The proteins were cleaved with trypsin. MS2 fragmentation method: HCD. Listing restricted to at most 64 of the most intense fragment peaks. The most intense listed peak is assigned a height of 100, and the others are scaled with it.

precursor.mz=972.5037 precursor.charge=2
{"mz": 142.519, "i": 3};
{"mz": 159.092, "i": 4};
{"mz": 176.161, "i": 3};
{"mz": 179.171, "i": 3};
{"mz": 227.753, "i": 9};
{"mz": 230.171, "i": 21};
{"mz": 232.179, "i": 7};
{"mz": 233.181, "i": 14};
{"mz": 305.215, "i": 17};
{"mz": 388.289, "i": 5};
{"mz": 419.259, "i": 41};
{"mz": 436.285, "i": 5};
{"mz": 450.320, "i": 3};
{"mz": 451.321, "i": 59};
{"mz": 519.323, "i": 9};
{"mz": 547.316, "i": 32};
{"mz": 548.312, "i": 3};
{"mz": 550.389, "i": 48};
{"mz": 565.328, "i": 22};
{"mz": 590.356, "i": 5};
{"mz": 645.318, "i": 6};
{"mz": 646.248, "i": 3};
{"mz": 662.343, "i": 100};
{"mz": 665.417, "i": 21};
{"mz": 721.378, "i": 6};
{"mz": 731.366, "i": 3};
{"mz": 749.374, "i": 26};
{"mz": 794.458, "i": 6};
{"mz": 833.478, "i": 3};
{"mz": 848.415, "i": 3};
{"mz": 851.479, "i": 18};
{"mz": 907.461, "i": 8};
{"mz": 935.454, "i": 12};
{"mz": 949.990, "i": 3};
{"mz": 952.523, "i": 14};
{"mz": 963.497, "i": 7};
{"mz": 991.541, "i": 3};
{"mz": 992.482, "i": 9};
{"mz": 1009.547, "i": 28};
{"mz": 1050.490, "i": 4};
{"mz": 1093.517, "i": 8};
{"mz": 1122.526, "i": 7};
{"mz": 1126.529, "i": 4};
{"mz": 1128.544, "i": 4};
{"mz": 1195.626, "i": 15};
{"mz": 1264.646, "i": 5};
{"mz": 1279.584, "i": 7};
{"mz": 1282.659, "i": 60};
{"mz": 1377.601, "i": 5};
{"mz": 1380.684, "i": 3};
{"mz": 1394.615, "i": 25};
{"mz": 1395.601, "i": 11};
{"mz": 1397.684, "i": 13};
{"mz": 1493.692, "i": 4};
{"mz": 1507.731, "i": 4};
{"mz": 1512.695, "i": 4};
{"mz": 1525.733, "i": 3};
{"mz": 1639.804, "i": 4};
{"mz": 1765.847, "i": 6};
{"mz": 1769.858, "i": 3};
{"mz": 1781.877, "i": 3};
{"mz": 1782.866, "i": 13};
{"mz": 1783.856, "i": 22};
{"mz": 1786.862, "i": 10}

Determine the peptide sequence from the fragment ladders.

Precursor m/z = 972.5037, charge = 2+, neutral mass = 1942.993 Da.

y ladder (C-terminus first), start = water + proton (19.018):
y1 451.321: +432.303 = K(+304.21)
y2 550.389: +99.068 = V
y3 665.417: +115.028 = D
y4 794.458: +129.041 = E
y5 851.479: +57.021 = G
y6 952.523: +101.044 = T
y7 1009.547: +57.024 = G
y8 1195.626: +186.079 = W
y9 1282.659: +87.033 = S
y10 1397.684: +115.025 = possibly D
y11 1525.733: +128.049 = Q
Step from the final y ion to the whole peptide (MH+): 418.27 = N with the terminal +304.21

For the b series, read from the N-terminus and start from a proton (1.007):
b1 419.259: +418.252 = N with the terminal +304.21
b2 547.316: +128.057 = Q
b3 662.343: +115.027 = possibly D
b4 749.374: +87.031 = S
b5 935.454: +186.080 = W
b6 992.482: +57.028 = G
b7 1093.517: +101.035 = T
b? 1279.584: +186.067 = a gap consistent with W, or A + D, or E + G
b? 1394.615: +115.031 = D
b? 1493.692: +99.077 = V
Last b ion to MH+ minus water: 432.30 = K(+304.21)

These singly charged ions give only part of the sequence: (tmtpro)-NQ<115.027>SWGTGEDVK(tmtpro).

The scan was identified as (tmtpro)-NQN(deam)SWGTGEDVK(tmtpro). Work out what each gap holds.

The gap of 115.027 is N(deam), calculated 115.027.
The peptide's calculated mass is 1942.988 Da.

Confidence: 0.99
Assignments: y1 451.321 | y2 550.389 | y3 665.417 | y4 794.458 | y5 851.479 | y6 952.523 | y7 1009.547 | y8 1195.626 | y9 1282.659 | y10 1397.684 | y11 1525.733 | b1 419.259 | b2 547.316 | b3 662.343 | b4 749.374 | b5 935.454 | b6 992.482 | b7 1093.517 | b9 1279.584 | b10 1394.615 | b11 1493.692 | y7-H2O 991.541 | y9-H2O 1264.646 | y11-H2O 1507.731 | b3-NH3 645.318 | b4-H2O 731.366 | a2 519.323 | a4 721.378 | a5 907.461 | precursor-H2O^2 963.497 | immonium W 159.092 | tag ion 305.215